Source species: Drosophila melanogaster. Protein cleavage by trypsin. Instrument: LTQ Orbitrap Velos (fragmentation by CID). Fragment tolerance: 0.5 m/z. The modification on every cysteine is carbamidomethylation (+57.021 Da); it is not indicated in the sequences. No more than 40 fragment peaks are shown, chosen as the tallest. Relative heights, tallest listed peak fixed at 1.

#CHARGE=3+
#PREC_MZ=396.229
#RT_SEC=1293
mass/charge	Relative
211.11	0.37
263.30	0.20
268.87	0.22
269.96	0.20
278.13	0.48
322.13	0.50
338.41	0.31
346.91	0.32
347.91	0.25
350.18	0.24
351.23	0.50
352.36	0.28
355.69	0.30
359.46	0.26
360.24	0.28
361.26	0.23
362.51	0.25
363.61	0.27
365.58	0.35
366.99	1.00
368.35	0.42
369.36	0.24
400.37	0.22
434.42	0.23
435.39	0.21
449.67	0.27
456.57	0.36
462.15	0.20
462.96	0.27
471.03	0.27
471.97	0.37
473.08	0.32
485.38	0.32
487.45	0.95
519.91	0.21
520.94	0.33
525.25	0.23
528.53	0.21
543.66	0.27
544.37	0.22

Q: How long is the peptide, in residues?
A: 11 amino acid residues.

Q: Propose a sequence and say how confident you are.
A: HNISPLHVAAK [0.95]

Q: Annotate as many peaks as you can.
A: 263.30 -> y5^2; 368.35 -> y7^2; 400.37 -> b7^2; 449.67 -> b8^2; 485.38 -> b9^2; 520.94 -> b10^2; 525.25 -> y5 or y10^2

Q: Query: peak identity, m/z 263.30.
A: m/z 263.30 is y5^2: the last 5 residues (HVAAK), charge 2+.